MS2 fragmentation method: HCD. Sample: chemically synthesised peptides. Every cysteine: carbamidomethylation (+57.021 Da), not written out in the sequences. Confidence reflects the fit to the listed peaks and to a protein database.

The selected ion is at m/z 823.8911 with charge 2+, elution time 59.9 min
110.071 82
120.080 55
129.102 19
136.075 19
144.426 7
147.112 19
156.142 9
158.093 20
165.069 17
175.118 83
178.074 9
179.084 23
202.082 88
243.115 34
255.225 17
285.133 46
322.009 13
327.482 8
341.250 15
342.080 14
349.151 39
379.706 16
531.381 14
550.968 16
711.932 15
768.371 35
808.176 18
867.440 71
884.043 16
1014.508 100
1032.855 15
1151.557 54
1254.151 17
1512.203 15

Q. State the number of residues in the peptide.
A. A total of 13 residues.

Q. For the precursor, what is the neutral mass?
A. The value is 1645.768 Da, the product of (m/z − 1.00728) and 2.

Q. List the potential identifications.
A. SNFFHFVLAMYDR
Confidence: 99%

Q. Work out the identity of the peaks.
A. {"y(8)": 1014.51, "b(2)": 202.08, "y(1)": 175.12, "immonium H": 110.07, "y(7)": 867.44, "immonium F": 120.08, "y(9)": 1151.56, "int(FH)": 285.13, "b(3)": 349.15, "y(6)": 768.37, "y(1)-NH3": 158.09, "immonium Y": 136.08}

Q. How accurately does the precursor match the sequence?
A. The mass error is -2.1 ppm, as the calculated m/z is 823.8928.

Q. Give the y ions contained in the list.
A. y1, y6, y7, y8 and y9.